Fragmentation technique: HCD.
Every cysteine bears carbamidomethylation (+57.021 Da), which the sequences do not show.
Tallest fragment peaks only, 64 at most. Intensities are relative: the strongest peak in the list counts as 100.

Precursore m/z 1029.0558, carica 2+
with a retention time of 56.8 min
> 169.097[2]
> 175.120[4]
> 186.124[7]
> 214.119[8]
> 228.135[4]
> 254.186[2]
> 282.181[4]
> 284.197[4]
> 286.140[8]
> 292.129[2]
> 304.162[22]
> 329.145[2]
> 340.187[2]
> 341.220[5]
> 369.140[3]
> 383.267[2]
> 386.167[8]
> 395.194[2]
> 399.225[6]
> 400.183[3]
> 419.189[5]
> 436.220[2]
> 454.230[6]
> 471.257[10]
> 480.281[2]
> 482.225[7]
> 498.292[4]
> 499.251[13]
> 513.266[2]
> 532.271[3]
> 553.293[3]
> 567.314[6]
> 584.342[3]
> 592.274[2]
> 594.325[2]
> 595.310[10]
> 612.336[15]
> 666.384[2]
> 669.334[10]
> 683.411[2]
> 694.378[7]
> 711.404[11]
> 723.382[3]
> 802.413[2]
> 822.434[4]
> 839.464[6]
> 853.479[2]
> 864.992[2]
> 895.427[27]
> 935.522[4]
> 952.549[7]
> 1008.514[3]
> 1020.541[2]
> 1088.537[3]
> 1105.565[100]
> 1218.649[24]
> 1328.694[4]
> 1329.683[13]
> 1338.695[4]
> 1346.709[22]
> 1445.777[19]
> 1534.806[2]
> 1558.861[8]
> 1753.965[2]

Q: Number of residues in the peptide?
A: 18 residues in total.

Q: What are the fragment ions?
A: 175.120 -> y1 +R, 304.162 -> y2 +E, 419.189 -> y3 +D, 532.271 -> y4 +I, 669.334 -> y5 +H, 895.427 -> y7 +PE, 1008.514 -> y8 +L, 1105.565 -> y9 +P, 1218.649 -> y10 +L, 1346.709 -> y11 +Q, 1445.777 -> y12 +V, 1558.861 -> y13 +L, 864.992 -> y15^2+ +GL, 214.119 -> b2 +NV, 329.145 -> b3 +D, 386.167 -> b4 +G, 499.251 -> b5 +L, 612.336 -> b6 +L, 711.404 -> b7 +V, 839.464 -> b8 +Q, 952.549 -> b9 +L, 1753.965 -> b16, 1088.537 -> y9-NH3, 1328.694 -> y11-H2O, 1329.683 -> y11-NH3, 369.140 -> b4-NH3, 482.225 -> b5-NH3, 594.325 -> b6-H2O, 595.310 -> b6-NH3, 694.378 -> b7-NH3, 822.434 -> b8-NH3, 935.522 -> b9-NH3, 186.124 -> a2, 471.257 -> a5, 584.342 -> a6, 683.411 -> a7, 1020.541 -> p-NH3^2+, 228.135 -> internal VQ, 284.197 -> internal GLL, 286.140 -> internal DGL, 340.187 -> internal LPE, 341.220 -> internal LVQ, 383.267 -> internal GLLV, 399.225 -> internal DGLL, 592.274 -> internal PEHID

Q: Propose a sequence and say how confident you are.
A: NVDGLLVQLPLPEHIDER
Match probability: 99%

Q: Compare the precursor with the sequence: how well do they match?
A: The m/z calculates to 1029.0549, so the error is +0.8 ppm.

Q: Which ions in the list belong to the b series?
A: b2, b3, b4, b5, b6, b7, b8, b9 and b16.

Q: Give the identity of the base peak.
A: m/z 1105.565, ion y9, the last 9 residues (PLPEHIDER), charge 1+.

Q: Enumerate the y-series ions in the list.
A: y1, y2, y3, y4, y5, y7, y8, y9, y10, y11, y12, y13 and y15.